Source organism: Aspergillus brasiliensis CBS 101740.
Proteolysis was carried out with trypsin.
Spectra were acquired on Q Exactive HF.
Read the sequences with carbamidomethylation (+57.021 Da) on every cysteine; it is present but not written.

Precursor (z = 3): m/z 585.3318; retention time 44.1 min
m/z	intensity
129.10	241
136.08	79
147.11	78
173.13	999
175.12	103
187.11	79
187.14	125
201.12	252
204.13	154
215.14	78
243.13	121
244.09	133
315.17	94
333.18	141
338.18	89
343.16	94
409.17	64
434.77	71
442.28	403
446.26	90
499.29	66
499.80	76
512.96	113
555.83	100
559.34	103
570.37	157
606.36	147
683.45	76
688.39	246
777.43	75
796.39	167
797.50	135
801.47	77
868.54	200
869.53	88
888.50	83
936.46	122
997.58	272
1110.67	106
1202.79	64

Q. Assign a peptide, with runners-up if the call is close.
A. TVQDVTLEANIKPGLR
Reliability: 0.99

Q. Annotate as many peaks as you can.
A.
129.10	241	unassigned
136.08	79	unassigned
147.11	78	unassigned
173.13	999	a2
175.12	103	y1
187.11	79	unassigned
187.14	125	internal-TL-CO
201.12	252	b2
204.13	154	unassigned
215.14	78	internal-TL
243.13	121	internal-LE
244.09	133	internal-QD
315.17	94	unassigned
333.18	141	unassigned
338.18	89	unassigned
343.16	94	internal-VQD
409.17	64	unassigned
434.77	71	y8²⁺
442.28	403	y4
446.26	90	unassigned
499.29	66	y9²⁺
499.80	76	unassigned
512.96	113	unassigned
555.83	100	y10²⁺
559.34	103	unassigned
570.37	157	y5
606.36	147	y11²⁺
683.45	76	y6
688.39	246	unassigned
777.43	75	y14²⁺
796.39	167	unassigned
797.50	135	y7
801.47	77	unassigned
868.54	200	y8
869.53	88	unassigned
888.50	83	unassigned
936.46	122	unassigned
997.58	272	y9
1110.67	106	y10
1202.79	64	unassigned